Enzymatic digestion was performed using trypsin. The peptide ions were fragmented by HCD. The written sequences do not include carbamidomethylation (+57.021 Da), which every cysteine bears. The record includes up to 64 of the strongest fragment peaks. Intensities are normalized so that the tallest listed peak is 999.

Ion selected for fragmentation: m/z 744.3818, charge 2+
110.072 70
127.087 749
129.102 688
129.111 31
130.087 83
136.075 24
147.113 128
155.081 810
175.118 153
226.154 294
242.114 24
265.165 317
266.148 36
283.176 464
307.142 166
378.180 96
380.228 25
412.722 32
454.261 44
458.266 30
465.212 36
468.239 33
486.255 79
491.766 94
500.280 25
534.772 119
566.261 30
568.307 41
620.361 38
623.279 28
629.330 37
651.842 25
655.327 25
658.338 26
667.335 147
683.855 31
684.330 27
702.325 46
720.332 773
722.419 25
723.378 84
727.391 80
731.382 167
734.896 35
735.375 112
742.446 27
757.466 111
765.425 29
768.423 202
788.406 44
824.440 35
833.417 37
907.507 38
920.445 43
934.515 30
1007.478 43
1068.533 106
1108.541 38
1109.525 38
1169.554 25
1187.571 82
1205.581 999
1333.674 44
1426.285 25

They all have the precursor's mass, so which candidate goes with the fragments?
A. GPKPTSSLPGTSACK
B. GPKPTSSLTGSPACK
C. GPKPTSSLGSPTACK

A, peptide GPKPTSSLPGTSACK. Matching b and y ions: 18 for A, 16 for B and 16 for C.

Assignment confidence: almost certain
Ions assigned: a2 127.087, y1-H2O 129.102, y1-NH3 130.087, y1 147.113, b2 155.081, PK internal 226.154, b3-H2O 265.165, b3-NH3 266.148, b3 283.176, y2 307.142, y3 378.180, b4 380.228, y4 465.212, PTSSL internal 486.255, y5 566.261, b6 568.307, y6 623.279, y13-H2O++ 658.338, y13++ 667.335, y7-H2O 702.325, y7 720.332, precursor-H2O++ 735.375, b8 768.423, y8 833.417, y9 920.445, y10 1007.478, y12-H2O 1187.571, y12 1205.581, y13 1333.674